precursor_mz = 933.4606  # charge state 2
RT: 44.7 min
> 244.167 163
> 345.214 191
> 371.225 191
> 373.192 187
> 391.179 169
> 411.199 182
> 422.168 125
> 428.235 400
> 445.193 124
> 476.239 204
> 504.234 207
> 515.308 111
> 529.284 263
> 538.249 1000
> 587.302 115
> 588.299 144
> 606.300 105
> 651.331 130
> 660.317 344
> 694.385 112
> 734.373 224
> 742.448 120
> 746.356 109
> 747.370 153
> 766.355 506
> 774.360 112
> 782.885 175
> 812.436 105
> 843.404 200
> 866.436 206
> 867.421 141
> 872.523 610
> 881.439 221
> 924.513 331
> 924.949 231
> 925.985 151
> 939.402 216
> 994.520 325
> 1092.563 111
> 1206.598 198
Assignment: MGLAMGVNNLVDIFDEK
Assignment confidence: very high
Mods: none | Elemental formula: C81H132N20O26S2 | Monoisotopic mass: 1864.9063 Da | Error: +0.2 ppm | Intensity explained: 40% | Bond coverage: 9 of 16 | Residues the ladder does not order: M1-L3, G6-V7, N9-V11, D15-K17
Annotation:
mz,ion
538.249,y4
766.355,y6
660.317,b7
924.949,precursor-NH3++
504.234,b5
1206.598,y10
373.192,b4
782.885,y14++
391.179,y3
747.370,y13++
651.331,y5
774.360,b8
1092.563,y9

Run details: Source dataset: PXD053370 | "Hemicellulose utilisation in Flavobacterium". Taxonomy: Flavobacterium sp. F52. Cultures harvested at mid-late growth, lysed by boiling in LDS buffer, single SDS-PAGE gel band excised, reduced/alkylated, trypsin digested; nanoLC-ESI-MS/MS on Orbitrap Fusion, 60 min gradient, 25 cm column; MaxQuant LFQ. The protease used was trypsin. Data were collected on Orbitrap Fusion.